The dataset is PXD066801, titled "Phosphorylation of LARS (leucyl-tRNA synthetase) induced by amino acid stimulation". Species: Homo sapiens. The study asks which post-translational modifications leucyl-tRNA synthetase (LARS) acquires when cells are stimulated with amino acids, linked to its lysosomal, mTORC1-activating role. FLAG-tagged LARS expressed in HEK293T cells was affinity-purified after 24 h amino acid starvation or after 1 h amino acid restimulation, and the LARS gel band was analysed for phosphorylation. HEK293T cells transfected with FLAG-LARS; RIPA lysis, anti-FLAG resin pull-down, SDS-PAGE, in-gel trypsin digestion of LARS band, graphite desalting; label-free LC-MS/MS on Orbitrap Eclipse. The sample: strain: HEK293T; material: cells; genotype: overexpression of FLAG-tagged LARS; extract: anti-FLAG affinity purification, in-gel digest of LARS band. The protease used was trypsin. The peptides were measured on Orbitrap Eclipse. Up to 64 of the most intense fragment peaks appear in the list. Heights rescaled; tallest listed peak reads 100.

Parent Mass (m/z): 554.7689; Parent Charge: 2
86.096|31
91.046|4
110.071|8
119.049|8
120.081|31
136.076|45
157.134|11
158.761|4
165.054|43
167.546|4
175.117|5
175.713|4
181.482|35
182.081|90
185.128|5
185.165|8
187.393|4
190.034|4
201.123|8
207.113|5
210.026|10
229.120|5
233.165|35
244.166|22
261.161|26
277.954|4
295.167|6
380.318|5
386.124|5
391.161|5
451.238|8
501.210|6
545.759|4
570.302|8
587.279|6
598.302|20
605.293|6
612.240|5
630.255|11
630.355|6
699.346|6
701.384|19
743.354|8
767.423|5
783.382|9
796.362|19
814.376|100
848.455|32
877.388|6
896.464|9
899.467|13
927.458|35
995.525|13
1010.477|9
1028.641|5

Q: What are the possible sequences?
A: ALEHFTDLY
Estimated probability: 99%

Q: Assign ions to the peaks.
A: imm. L/I 86.096, imm. H 110.071, imm. F 120.081, imm. Y 136.076, a2+ 157.134, y1+ 182.081, b2+ 185.128, int(DL-CO) 201.123, int(DL) 229.120, y2+ 295.167, b4+ 451.238, int(HFTD) 501.210, precursor-H2O++ 545.759, a5+ 570.302, b5+ 598.302, b6+ 699.346, b7-H2O+ 796.362, b7+ 814.376, a8+ 899.467, b8+ 927.458

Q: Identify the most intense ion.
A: That peak, m/z 814.376, is b7+: the first 7 residues (ALEHFTD), charge 1+.